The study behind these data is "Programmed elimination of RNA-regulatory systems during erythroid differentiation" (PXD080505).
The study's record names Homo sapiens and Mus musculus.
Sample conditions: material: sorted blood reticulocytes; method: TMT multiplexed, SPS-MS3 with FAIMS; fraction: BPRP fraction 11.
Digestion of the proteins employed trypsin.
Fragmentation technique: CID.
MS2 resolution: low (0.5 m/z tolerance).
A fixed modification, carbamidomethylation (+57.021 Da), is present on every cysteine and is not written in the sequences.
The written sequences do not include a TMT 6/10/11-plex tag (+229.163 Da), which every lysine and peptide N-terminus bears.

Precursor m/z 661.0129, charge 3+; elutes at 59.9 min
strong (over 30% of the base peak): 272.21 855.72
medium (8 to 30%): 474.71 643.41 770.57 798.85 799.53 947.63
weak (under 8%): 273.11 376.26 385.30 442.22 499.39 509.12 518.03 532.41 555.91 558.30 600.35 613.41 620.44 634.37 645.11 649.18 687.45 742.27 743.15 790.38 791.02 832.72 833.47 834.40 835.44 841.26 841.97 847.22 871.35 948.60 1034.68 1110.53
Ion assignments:
- 272.21: y2 +PR
- 385.30: y3 +I
- 499.39: y5 +GG
- 613.41: y6 +N
- 871.35: y8 +EE
- 1034.68: y9 +Y
- 518.03: y9^2
- 558.30: b3 +QTV
- 687.45: b4 +E
- 834.40: b5 +F
- 947.63: b6 +L
- 474.71: b6^2
- 1110.53: b7 +Y
- 555.91: b7^2
- 620.44: b8^2 +E
- 770.57: b11^2 +ENG
- 798.85: b12^2 +G
- 855.72: b13^2 +I
- 835.44: b5+i
- 948.60: b6+i
Sequence: QTVEFLYEENGGIPR - very strong
Modified residues: only the fixed ones
Elemental formula: C86[13C]4H138N21[15N]O28
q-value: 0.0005
Residues the ladder does not order: Q1-V3, P14-R15